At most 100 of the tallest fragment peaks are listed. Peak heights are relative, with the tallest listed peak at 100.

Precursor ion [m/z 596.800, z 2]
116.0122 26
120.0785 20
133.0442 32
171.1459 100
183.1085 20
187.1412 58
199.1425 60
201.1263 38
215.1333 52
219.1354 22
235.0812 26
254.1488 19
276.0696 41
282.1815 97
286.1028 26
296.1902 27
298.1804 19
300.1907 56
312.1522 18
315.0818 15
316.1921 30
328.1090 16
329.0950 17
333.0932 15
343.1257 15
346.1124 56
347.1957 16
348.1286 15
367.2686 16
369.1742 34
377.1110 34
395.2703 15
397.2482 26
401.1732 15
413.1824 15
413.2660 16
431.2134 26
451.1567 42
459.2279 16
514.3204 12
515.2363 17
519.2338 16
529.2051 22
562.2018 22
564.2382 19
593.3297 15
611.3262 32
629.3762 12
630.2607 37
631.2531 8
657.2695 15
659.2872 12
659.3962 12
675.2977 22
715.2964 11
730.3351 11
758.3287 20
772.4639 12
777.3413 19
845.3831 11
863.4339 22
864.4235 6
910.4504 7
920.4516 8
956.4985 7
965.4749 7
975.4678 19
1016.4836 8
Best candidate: VVTITDC[Carbamidomethyl]GQLS, 0.99
Mods: carbamidomethylation on C7
Formula: C49H85N13O19S
Explained intensity: 30%
Cleavages seen: 6 of 10
Source protein: Peptidyl-prolyl cis-trans isomerase CYP18-4 (CYP18-4, Q42406)
Protein positions: 162-172
Observed mass: 1191.585 Da
What each peak is:
171.1459  a2
199.1425  b2
201.1263  y2-H2O
219.1354  y2
282.1815  b3-H2O
300.1907  b3
347.1957  y3
377.1110  internal-TDC[Carbamidomethyl]
395.2703  b4-H2O
431.2134  internal-TITD
514.3204  b5
564.2382  y5

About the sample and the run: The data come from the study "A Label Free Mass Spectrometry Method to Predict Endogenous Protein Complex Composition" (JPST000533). Species of origin: Arabidopsis thaliana. The peptides result from digestion with trypsin.